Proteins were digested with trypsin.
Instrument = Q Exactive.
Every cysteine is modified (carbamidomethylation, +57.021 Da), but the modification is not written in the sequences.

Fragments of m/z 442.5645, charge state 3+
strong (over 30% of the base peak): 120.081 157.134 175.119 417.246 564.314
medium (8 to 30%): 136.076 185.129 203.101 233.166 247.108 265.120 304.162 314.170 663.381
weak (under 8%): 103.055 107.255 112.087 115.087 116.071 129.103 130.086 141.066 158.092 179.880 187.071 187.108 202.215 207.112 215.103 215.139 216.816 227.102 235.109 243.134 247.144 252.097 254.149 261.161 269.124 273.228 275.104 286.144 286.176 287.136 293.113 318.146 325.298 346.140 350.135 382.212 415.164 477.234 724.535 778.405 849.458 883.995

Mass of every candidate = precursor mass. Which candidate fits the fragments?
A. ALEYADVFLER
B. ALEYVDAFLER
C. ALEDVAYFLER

ALEYADVFLER, option A.

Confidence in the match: 0.99
Peak labels: imm R-NH3 at 112.087 | imm F at 120.081 | imm Y at 136.076 | a2 at 157.134 | y1-NH3 at 158.092 | y1 at 175.119 | b2 at 185.129 | int(AD) at 187.071 | int(DV-CO) at 187.108 | int(YA-CO) at 207.112 | int(DV) at 215.103 | int(LE-CO) at 215.139 | int(FL-CO) at 233.166 | int(YA) at 235.109 | int(LE) at 243.134 | int(VF) at 247.144 | int(FL) at 261.161 | int(EY-CO) at 265.120 | int(EY-H2O) at 275.104 | a3 at 286.176 | y2-NH3 at 287.136 | int(EY) at 293.113 | y2 at 304.162 | b3 at 314.170 | int(YAD) at 350.135 | y3 at 417.246 | b4 at 477.234 | y4 at 564.314 | y5 at 663.381 | y6 at 778.405 | y7 at 849.458